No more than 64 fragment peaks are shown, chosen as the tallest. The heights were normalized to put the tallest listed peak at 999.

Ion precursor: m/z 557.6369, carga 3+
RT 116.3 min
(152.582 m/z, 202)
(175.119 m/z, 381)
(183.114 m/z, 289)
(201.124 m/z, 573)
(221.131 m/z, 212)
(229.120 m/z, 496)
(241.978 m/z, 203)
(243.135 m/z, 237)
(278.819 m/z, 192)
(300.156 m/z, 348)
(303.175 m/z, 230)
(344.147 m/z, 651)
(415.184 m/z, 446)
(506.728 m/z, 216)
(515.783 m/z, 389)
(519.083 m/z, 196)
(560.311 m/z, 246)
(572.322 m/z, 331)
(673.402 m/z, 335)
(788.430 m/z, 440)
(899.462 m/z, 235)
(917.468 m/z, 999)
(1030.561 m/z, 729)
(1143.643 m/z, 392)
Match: LDDLALLEDLEKQR - almost certain, 99%
Modified residues: none | Elemental formula: C72H123N19O26 | Monoisotopic mass: 1669.8887 Da | Mass error: +0.1 ppm | Matched intensity: 83% | Measured neutral mass: 1669.889 Da | Order taken from the database: L1-D2, L4-A5, E11-K12
What each peak is:
175.119 → y1
201.124 → a2
229.120 → b2
243.135 → internal LE
300.156 → internal DLA
303.175 → y2
344.147 → b3
415.184 → internal DDLA
515.783 → y8^2
560.311 → y4
572.322 → y9^2
673.402 → y5
788.430 → y6
899.462 → y7-H2O
917.468 → y7
1030.561 → y8
1143.643 → y9

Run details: Sample: Mus musculus. The protease here was trypsin. Setup: Orbitrap Exploris 480, HCD.